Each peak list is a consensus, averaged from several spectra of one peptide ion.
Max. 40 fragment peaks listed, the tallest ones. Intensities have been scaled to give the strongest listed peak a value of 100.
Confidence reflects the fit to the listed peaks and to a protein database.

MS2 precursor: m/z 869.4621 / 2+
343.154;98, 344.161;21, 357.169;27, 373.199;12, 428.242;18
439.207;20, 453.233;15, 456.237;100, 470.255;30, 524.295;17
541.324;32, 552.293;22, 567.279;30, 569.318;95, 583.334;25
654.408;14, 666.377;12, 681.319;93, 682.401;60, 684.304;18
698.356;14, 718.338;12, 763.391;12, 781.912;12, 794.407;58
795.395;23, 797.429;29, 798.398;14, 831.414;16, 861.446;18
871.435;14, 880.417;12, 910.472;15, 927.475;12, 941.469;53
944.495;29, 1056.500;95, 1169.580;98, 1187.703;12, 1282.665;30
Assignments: [(373.199, "y4"), (567.279, "y6 +GH"), (681.319, "y7 +N"), (794.407, "y8 +L"), (941.469, "y9 +F"), (1056.500, "y10 +D"), (1169.580, "y11 +L"), (1282.665, "y12 +L"), (343.154, "b3 +VNE"), (456.237, "b4 +L"), (569.318, "b5 +L"), (682.401, "b6 +L"), (797.429, "b7 +D"), (944.495, "b8 +F"), (439.207, "b4-NH3"), (552.293, "b5-NH3"), (927.475, "b8-NH3"), (428.242, "a4"), (541.324, "a5"), (654.408, "a6"), (357.169, "int(NEL)"), (470.255, "int(NELL)"), (344.161, "b3+i")]
Best match: VNELLLDFLNGHPVAS
P(correct): 99%
Lower-ranked matches: none
PTMs: none
Matched intensity: 80%
Backbone bonds with an ion: 9 of 15

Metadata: The biological source of the sample is Zea mays. Fragmentation: CID.